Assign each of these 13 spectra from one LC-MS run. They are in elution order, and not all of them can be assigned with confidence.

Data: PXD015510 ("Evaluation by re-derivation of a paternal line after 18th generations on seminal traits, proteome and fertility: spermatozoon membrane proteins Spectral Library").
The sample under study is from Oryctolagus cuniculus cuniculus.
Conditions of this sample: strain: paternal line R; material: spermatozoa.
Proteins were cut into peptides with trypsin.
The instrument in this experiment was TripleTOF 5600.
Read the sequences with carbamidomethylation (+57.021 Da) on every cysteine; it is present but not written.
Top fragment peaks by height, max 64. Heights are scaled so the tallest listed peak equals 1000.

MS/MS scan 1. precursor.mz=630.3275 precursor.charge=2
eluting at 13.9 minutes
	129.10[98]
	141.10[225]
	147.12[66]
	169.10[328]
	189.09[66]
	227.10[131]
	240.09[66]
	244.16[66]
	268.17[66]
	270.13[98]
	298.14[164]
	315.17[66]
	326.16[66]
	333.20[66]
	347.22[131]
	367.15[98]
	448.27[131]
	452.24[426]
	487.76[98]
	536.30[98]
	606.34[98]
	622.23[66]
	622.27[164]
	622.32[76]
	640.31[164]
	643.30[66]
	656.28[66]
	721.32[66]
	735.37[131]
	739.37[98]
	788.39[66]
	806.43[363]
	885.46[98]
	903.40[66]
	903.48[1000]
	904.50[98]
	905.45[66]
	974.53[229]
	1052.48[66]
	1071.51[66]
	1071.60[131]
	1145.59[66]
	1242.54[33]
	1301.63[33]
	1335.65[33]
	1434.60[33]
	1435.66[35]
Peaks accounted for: 129.10 y1-H2O; 189.09 b2; 347.22 y3; 448.27 y4; 452.24 y9²⁺; 487.76 y10²⁺; 606.34 y6; 735.37 y7; 806.43 y8; 885.46 y9-H2O; 903.48 y9; 974.53 y10
Peptide: TSPAPAESATTVK, 0.99
Intensity explained: 48%; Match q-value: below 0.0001; Protein: Sperm antigen with calponin homology and coiled-coil domains 1 (SPECC1, A0A5F9CZP2); Protein's organism: Oryctolagus cuniculus

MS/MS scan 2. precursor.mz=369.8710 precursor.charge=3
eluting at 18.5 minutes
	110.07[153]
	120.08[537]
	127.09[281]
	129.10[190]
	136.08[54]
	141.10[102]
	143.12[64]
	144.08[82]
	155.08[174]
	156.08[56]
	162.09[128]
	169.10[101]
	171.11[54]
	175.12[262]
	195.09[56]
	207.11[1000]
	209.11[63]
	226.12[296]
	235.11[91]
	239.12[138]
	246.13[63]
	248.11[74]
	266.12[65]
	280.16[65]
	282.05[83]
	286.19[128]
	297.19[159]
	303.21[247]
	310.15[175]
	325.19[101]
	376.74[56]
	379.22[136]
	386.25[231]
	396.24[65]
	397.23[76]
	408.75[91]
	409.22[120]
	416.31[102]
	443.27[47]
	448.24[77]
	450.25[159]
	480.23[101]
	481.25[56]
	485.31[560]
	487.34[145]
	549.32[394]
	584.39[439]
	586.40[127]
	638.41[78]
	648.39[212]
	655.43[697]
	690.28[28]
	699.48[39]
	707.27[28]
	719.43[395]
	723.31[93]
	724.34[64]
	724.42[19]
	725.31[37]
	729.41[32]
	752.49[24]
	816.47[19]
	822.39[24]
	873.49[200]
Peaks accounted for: 120.08 immonium F; 175.12 y1; 207.11 a2; 226.12 internal GPA; 235.11 b2; 286.19 y2-NH3; 303.21 y2; 325.19 internal GPAV; 376.74 y7-CH4SO²⁺; 386.25 y3-CH4SO; 408.75 y7²⁺; 450.25 y3; 549.32 y4; 584.39 y5-CH4SO; 648.39 y5; 655.43 y6-CH4SO; 719.43 y6; 816.47 y7; 873.49 y8
Peptide: SFGPAVVM[Oxidation]KR, 0.99
Intensity explained: 55%; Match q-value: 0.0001; Protein: Aquaporin-2 (AQP2, A0A5F9DQC4); Protein's organism: Oryctolagus cuniculus

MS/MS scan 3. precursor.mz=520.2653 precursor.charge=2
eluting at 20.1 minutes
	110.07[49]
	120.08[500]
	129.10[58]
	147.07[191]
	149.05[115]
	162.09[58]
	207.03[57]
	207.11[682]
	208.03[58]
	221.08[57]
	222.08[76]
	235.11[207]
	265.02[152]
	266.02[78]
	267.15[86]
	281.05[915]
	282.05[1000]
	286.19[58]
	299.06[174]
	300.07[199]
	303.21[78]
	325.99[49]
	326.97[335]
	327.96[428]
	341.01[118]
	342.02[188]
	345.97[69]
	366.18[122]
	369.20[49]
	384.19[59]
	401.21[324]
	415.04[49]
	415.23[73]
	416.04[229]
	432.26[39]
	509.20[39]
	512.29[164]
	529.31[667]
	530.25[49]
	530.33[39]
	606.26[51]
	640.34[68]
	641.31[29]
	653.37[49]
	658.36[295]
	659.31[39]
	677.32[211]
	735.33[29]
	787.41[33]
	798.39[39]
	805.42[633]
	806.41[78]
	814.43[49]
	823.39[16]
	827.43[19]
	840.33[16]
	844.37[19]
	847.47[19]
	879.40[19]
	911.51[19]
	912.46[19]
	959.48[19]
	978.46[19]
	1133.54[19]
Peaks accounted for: 120.08 immonium F; 207.11 a2; 235.11 b2; 286.19 y2-NH3; 415.23 y3-NH3; 432.26 y3; 512.29 y4-NH3; 529.31 y4; 640.34 y5-H2O; 658.36 y5; 787.41 y6-H2O; 805.42 y6
Peptide: SFFEPERK, 0.95
Intensity explained: 35%; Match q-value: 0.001; Protein: Aldehyde oxidase 1 (AOX1, P80456); Protein's organism: Oryctolagus cuniculus

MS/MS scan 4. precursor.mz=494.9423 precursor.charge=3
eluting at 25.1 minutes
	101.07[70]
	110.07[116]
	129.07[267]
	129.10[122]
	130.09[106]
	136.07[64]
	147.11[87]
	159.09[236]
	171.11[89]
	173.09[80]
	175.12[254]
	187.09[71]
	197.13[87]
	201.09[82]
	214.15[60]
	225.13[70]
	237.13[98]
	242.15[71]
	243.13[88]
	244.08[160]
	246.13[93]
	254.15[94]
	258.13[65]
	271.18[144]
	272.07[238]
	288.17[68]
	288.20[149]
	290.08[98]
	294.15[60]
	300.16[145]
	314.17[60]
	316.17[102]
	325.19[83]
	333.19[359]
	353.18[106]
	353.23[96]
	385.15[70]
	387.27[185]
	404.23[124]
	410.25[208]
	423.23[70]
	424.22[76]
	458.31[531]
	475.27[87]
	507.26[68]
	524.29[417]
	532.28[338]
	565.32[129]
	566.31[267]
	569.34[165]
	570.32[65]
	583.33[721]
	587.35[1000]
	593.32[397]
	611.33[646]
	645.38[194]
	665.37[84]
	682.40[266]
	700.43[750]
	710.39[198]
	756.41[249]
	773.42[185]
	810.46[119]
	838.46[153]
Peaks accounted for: 101.07 immonium Q; 129.10 y1-H2O; 147.11 y1; 159.09 immonium W; 237.13 b2-NH3; 242.15 internal LGA; 254.15 internal PVG; 316.17 y2-NH3; 333.19 y2; 353.23 b3; 404.23 y3; 410.25 b4; 475.27 y4; 507.26 b5-NH3; 524.29 b5; 532.28 y5; 593.32 b6-H2O; 611.33 b6; 645.38 y6; 710.39 b7; 756.41 y7-NH3; 773.42 y7; 810.46 a8; 838.46 b8
Peptide: RPVGNSVQLGAAWK, 0.99
Intensity explained: 39%; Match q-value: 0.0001; Protein: Zonadhesin (ZAN, P57999); Protein's organism: Oryctolagus cuniculus

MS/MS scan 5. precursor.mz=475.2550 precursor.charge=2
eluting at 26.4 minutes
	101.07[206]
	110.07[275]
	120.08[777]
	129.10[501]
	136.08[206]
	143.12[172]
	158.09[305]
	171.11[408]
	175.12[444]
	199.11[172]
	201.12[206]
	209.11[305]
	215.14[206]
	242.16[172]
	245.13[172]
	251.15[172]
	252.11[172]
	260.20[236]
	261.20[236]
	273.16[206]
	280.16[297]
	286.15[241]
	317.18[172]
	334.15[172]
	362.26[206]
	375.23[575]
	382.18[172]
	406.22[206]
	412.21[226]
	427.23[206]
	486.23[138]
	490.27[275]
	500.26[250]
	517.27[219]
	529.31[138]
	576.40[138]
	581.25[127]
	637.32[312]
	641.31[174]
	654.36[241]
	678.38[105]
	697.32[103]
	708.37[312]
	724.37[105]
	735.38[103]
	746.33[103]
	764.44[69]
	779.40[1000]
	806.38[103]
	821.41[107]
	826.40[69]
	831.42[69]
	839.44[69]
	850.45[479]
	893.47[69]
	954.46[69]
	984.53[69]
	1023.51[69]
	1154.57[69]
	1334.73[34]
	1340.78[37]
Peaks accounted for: 120.08 immonium F; 158.09 y1-NH3; 171.11 b2; 175.12 y1; 245.13 y2-NH3; 375.23 y3; 490.27 y4; 637.32 y5; 708.37 y6; 779.40 y7; 850.45 y8
Peptide: VAAAFDLSR, 0.90
Intensity explained: 38%; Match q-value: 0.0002; Protein: Uncharacterized protein (ASMTL, G1TND2); Protein's organism: Oryctolagus cuniculus

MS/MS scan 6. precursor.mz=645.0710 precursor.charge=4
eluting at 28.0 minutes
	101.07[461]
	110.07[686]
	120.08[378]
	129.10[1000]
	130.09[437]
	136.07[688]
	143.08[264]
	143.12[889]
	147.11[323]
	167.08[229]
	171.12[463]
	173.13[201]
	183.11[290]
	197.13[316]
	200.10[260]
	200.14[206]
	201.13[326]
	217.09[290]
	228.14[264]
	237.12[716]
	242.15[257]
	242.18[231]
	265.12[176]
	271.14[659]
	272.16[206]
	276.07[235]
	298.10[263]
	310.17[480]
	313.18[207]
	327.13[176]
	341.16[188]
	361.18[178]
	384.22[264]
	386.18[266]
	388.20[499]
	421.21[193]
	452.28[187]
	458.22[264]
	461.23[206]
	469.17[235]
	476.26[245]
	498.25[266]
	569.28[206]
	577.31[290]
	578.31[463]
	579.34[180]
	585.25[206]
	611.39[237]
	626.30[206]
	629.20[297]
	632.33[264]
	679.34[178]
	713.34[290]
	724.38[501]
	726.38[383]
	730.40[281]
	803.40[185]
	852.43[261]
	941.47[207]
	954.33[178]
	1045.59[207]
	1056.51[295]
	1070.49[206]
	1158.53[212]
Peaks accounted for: 101.07 immonium Q; 110.07 immonium H; 129.10 y1-H2O; 136.07 immonium Y; 143.12 a2; 147.11 y1; 171.12 b2; 242.15 b3; 271.14 internal AAQ; 310.17 y2; 469.17 internal HTDD; 498.25 y4; 569.28 y5; 713.34 y7; 941.47 y9
Peptide: AVAAQLKVQVDCHTDDISGASTYK, 0.90
Intensity explained: 35%; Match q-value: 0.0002

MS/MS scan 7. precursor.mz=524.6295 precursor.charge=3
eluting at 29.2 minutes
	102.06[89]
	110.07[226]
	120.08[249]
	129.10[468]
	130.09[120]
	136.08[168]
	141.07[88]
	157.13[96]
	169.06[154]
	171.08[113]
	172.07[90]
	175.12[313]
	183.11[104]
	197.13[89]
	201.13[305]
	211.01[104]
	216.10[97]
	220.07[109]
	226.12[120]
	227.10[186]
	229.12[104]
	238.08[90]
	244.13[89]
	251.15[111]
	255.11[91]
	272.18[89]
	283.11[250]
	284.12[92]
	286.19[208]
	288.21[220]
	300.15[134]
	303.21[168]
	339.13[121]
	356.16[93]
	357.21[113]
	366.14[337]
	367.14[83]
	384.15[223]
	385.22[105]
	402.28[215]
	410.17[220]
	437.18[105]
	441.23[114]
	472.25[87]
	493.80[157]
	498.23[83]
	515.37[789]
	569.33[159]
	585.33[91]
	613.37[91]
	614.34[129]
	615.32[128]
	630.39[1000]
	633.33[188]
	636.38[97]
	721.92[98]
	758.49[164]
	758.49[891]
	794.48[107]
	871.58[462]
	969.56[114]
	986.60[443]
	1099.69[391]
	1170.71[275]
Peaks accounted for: 102.06 a1; 169.06 b2-H2O; 172.07 internal GN; 175.12 y1; 216.10 internal NT; 229.12 internal LD; 244.13 internal KD; 283.11 b3-H2O; 286.19 y2-NH3; 303.21 y2; 357.21 internal DIK; 384.15 b4-H2O; 402.28 y3; 493.80 y8²⁺; 515.37 y4; 613.37 y5-NH3; 630.39 y5; 636.38 y11²⁺; 721.92 y13²⁺; 758.49 y6; 871.58 y7; 969.56 y8-NH3; 986.60 y8; 1099.69 y9; 1170.71 y10
Peptide: EGNTALDIKDLVKR, 0.99
Intensity explained: 49%; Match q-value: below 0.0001; Protein: Calcium-binding tyrosine phosphorylation-regulated protein (CABYR, A0A5F9DF64); Protein's organism: Oryctolagus cuniculus

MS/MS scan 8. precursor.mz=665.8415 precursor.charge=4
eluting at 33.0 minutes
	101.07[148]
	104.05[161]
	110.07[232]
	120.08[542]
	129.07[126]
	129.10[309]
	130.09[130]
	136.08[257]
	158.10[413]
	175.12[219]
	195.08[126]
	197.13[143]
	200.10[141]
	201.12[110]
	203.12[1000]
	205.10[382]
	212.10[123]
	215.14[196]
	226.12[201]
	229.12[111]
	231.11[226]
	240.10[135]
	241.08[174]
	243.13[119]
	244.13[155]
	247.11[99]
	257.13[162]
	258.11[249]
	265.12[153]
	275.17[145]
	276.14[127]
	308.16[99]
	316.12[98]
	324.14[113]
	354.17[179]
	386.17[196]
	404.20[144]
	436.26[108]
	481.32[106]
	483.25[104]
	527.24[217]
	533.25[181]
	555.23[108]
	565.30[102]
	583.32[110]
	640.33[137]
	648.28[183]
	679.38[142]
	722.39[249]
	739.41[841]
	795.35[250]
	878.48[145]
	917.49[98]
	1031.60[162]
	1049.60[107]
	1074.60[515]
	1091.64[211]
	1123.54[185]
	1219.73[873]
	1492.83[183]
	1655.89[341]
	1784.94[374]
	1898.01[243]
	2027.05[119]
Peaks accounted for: 101.07 immonium Q; 104.05 immonium M; 120.08 immonium F; 129.07 internal GA; 136.08 immonium Y; 175.12 y1; 197.13 internal PV; 203.12 a2; 205.10 internal FG; 215.14 internal EI-CO; 231.11 b2; 240.10 internal QE-H2O; 243.13 internal EI; 244.13 internal DK; 257.13 internal GAQ; 258.11 internal QE; 276.14 internal FGA; 436.26 internal PPLQ; 481.32 internal KPVR; 565.30 internal PPLQE; 722.39 y6-NH3; 739.41 y6; 878.48 y7-NH3; 1074.60 y9-NH3; 1091.64 y9; 1219.73 y10; 1492.83 y13; 1655.89 y14; 1784.94 y15; 1898.01 y16; 2027.05 y17
Peptide: MVFGAQEIEYGTDKPVRPPLQER, 0.90
Intensity explained: 62%; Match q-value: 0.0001

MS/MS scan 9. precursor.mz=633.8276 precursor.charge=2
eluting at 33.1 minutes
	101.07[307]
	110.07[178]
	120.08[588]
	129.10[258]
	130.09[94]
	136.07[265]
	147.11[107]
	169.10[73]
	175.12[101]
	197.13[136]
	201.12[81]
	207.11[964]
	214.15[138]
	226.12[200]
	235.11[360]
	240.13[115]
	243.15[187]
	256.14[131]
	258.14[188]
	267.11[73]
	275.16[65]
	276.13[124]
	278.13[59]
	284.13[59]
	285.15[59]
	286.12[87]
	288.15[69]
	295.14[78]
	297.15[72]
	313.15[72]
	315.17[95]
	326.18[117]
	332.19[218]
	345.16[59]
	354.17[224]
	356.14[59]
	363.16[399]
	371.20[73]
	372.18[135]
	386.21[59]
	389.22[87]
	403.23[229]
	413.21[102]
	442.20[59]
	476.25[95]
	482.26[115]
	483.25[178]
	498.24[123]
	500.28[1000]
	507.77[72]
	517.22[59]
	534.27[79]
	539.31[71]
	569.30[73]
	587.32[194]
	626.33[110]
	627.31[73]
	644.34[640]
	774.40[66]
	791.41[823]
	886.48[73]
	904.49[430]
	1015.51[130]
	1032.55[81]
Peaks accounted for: 120.08 immonium F; 129.10 y1-H2O; 130.09 y1-NH3; 147.11 y1; 169.10 internal PA; 207.11 a2; 226.12 internal PAG; 235.11 b2; 258.14 y2-NH3; 285.15 y6-H2O²⁺; 315.17 y3-NH3; 332.19 y3; 345.16 b3-H2O; 363.16 b3; 386.21 y4-NH3; 389.22 internal FQL; 403.23 y4; 476.25 b4; 483.25 y5-NH3; 500.28 y5; 507.77 y10-H2O²⁺; 569.30 y6-H2O; 587.32 y6; 626.33 y7-H2O; 627.31 y7-NH3; 644.34 y7; 791.41 y8; 886.48 y9-H2O; 904.49 y9; 1015.51 y10-NH3; 1032.55 y10
Peptide: SFQLFGSPAGQK, 0.99
Intensity explained: 69%; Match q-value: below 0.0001; Protein: Lactotransferrin (LTF, G1TFW8); Protein's organism: Oryctolagus cuniculus

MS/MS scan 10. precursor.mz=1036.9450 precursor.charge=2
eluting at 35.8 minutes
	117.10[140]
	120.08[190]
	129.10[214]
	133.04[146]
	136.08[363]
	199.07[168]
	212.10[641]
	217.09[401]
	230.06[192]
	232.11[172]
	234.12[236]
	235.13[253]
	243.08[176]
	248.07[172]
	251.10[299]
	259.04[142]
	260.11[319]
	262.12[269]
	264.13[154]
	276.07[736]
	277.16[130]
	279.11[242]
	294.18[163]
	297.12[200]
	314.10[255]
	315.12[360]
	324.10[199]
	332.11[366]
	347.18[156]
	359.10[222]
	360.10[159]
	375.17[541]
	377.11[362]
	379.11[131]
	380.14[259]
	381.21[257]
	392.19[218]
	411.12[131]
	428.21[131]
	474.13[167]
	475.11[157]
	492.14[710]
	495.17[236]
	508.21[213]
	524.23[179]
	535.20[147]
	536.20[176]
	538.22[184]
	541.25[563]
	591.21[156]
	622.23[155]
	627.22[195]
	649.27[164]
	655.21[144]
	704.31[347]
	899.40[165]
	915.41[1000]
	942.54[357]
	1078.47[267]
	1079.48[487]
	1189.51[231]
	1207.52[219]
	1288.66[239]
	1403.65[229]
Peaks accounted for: 120.08 immonium F; 129.10 y1-H2O; 133.04 immonium C(cam); 136.08 immonium Y; 232.11 a2; 260.11 b2; 277.16 y2-NH3; 294.18 y2; 314.10 internal DTD-H2O; 332.11 internal DTD; 359.10 internal CDT-H2O; 375.17 internal YPN; 377.11 internal CDT; 381.21 y3; 524.23 y4-NH3; 535.20 internal PNYC; 541.25 y4; 591.21 b5; 622.23 internal PNYCS; 704.31 y5; 915.41 y7; 1078.47 y8; 1189.51 y9-NH3
Peptide: VCDTDYIQYPNYCSFK, 0.99
Intensity explained: 40%; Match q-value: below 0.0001; Protein: Acrosin-binding protein (ACRBP, G1SKA8); Protein's organism: Oryctolagus cuniculus

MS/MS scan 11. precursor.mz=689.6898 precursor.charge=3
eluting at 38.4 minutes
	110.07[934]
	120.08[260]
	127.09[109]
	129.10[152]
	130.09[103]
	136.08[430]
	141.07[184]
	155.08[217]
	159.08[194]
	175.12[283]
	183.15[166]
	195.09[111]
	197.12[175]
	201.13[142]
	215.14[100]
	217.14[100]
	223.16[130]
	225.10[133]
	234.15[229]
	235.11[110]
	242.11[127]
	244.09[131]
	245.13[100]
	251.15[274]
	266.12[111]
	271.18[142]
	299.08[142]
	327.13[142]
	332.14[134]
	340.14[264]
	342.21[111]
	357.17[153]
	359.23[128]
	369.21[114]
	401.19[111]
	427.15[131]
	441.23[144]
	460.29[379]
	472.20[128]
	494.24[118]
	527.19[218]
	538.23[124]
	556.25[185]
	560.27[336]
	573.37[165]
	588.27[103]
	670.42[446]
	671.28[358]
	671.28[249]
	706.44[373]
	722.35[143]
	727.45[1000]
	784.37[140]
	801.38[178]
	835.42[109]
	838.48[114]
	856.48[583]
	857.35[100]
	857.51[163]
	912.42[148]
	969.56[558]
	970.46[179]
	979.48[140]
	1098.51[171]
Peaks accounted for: 110.07 immonium H; 120.08 immonium F; 159.08 a2; 175.12 y1; 271.18 y2-NH3; 342.21 y3-NH3; 359.23 y3; 369.21 internal GPIT; 427.15 internal SHSD; 460.29 y4; 556.25 internal PFSHS; 573.37 y5; 670.42 y6; 671.28 internal PFSHSD; 727.45 y7; 838.48 y8-H2O; 856.48 y8; 857.35 b8; 969.56 y9
Peptide: GEPFSHSDLQLEGPITAIR, 0.99
Intensity explained: 45%; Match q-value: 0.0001

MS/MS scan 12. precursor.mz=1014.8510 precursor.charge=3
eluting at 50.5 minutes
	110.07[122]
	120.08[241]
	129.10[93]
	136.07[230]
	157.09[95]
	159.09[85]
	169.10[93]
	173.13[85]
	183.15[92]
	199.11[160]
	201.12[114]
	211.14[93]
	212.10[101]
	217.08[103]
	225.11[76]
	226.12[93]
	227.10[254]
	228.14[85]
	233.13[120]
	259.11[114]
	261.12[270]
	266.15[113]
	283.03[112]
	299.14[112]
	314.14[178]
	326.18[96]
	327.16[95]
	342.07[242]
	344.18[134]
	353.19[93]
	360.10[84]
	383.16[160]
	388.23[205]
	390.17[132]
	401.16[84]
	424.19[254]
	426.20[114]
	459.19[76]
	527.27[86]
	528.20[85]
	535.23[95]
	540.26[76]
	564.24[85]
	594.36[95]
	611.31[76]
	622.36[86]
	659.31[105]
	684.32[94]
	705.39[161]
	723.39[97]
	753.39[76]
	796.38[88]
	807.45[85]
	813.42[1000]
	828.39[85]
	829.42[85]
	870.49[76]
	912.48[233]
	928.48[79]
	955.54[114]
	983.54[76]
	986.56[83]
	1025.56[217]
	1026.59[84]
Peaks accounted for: 136.07 immonium Y; 388.23 y3; 390.17 internal PEY; 401.16 internal PTDS; 424.19 internal PYY; 426.20 internal PNVD; 796.38 y7-NH3; 813.42 y7; 828.39 b6; 912.48 y8; 1025.56 y9
Peptide: LQPYYYPTDSIPEYSSILVPNVDNVR, 0.60

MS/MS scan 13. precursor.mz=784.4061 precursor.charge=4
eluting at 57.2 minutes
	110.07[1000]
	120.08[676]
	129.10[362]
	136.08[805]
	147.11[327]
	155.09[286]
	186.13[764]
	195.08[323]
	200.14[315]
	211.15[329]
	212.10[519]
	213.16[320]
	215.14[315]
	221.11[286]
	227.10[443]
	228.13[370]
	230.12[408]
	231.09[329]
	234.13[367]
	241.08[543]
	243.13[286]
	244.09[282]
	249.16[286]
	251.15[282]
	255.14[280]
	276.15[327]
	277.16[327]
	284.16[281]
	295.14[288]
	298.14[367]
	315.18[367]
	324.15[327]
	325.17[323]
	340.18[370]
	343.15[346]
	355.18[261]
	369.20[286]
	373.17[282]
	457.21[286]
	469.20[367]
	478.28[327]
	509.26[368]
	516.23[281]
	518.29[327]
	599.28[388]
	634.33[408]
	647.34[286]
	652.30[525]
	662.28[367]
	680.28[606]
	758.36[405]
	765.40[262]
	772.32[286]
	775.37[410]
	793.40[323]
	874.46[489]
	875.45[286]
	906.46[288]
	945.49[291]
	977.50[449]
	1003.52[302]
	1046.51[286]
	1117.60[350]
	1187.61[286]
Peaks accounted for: 110.07 immonium H; 120.08 immonium F; 129.10 y1-H2O; 147.11 y1; 186.13 a2; 276.15 y2; 457.21 b4; 518.29 y4; 647.34 y5; 758.36 y6-NH3; 772.32 b7-NH3; 775.37 y6; 874.46 y7; 945.49 y8; 1117.60 y10
Peptide: NVNENFAPNTETHLIPILATAVQEELEK, 0.90
Intensity explained: 28%; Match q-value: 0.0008; Protein: Aspartyl aminopeptidase (DNPEP, G1T3E6); Protein's organism: Oryctolagus cuniculus